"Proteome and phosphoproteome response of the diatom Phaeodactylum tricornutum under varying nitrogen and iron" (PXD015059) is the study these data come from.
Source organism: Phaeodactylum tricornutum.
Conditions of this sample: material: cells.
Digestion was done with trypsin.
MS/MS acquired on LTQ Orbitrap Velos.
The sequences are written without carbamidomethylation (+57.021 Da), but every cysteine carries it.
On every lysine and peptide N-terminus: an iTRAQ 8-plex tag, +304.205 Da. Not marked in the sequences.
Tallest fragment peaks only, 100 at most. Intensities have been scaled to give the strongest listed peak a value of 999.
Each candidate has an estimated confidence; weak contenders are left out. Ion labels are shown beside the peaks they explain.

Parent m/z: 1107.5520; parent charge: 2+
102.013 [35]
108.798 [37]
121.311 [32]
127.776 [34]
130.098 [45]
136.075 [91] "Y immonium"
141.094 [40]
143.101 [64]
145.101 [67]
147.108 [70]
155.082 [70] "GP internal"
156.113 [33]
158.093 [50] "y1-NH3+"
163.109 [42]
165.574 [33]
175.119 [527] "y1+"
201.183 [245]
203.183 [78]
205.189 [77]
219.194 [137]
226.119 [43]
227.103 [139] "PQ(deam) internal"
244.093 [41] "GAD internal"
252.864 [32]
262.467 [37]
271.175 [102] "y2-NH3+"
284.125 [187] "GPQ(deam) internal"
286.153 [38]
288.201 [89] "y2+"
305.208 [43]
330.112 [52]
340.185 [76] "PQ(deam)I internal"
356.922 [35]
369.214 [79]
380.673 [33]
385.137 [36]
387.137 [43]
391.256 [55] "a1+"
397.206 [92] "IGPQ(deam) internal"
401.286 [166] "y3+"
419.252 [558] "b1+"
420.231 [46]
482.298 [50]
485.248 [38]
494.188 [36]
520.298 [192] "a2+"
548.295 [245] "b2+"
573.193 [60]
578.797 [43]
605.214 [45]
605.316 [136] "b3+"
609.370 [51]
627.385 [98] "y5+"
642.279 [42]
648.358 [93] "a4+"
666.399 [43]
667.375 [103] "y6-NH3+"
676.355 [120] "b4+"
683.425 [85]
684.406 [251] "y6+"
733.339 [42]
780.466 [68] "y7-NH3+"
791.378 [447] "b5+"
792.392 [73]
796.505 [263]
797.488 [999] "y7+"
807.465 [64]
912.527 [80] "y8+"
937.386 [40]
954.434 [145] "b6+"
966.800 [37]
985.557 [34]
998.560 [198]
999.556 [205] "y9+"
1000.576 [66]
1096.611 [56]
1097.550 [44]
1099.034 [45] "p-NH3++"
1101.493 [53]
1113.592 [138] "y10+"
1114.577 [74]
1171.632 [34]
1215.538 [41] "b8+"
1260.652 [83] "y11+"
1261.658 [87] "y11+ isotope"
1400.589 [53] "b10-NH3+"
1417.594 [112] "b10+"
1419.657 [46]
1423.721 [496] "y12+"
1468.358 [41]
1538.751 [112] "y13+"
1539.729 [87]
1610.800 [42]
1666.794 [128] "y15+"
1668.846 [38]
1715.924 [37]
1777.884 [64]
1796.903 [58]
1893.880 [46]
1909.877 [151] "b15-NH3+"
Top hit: NEGADYFNSDIGPQ(deam)ILR
ID confidence: 0.98
Error: -0.6 ppm
Bonds covered: 15 of 16
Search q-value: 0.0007
Organism: Phaeodactylum tricornutum
Measured neutral mass: 2213.089 Da